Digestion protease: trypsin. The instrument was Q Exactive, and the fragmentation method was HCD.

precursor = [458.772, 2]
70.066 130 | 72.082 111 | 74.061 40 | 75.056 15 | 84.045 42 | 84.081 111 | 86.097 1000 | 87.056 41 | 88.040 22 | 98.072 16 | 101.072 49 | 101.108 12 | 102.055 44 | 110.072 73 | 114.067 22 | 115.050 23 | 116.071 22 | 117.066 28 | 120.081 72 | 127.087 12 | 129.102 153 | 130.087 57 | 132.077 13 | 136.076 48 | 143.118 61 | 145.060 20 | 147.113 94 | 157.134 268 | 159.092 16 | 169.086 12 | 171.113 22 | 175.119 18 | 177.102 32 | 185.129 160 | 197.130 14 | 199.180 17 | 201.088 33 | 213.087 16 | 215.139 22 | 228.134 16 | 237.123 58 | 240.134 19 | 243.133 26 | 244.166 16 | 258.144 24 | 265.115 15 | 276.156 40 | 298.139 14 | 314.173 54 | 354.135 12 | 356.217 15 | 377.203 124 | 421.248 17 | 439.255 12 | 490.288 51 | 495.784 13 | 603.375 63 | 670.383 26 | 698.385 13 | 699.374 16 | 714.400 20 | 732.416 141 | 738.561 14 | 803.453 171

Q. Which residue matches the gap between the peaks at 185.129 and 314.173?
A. The gap amounts to 129.044; the matching residue is glutamate (E) at residue mass 129.043.

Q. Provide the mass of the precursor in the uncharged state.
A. With 1.00728 as the proton mass, (m/z − 1.00728) × 2 = 915.529 Da.

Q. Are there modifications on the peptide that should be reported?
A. No reportable modification.

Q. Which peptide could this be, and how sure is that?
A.
1) LAELLTEK (0.99)

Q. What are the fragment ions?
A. L/I immonium = 86.097, a2 = 157.134, y7 = 803.453, b2 = 185.129, y1-H2O = 129.102, y6 = 732.416, y3 = 377.203, K-NH3 immonium = 84.081, y1 = 147.113, y5 = 603.375, y1-NH3 = 130.087, b3 = 314.173, y4 = 490.288, E immonium = 102.055, E-H2O immonium = 84.045, y2 = 276.156, T immonium = 74.061, int(AE) = 201.088, int(EL) = 243.133, y2-H2O = 258.144, int(LT) = 215.139, y6-H2O = 714.400, int(ELL) = 356.217, int(LT-H2O) = 197.130, K immonium = 101.108